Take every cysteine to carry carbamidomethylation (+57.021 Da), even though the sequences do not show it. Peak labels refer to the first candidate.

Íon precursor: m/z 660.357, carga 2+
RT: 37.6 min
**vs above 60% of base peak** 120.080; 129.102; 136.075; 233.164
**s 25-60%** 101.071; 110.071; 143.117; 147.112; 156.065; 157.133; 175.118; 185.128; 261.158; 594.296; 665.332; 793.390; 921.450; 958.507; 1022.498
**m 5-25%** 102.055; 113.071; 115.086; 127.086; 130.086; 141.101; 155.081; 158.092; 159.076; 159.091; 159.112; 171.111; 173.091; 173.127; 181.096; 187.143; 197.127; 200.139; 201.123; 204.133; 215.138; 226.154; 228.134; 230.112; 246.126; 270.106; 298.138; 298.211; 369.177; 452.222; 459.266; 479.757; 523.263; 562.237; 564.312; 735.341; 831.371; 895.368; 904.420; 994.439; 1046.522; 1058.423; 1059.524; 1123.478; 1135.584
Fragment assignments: 175.118 (y1); 523.263 (y4); 594.296 (y5); 665.332 (y6); 793.390 (y7); 921.450 (y8); 1022.498 (y9); 1135.584 (y10); 185.128 (b2); 298.211 (b3); 158.092 (y1-NH3); 904.420 (y8-NH3); 452.222 (y8-H2O++); 157.133 (a2); 230.112 (AAS internal); 101.071 (Imm-Q); 120.080 (Imm-F)
Match: LALTQQAASNFR [0.99]
Mods: none
Formula: C57H94N18O18
Theoretical neutral mass: 1318.6993 Da
Explained intensity: 36%
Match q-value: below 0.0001
Species: Phaeodactylum tricornutum

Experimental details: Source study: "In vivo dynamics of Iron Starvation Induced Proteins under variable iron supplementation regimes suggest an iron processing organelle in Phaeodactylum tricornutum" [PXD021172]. The sample is from Phaeodactylum tricornutum. Cleaved with trypsin. Data acquired on Q Exactive Plus.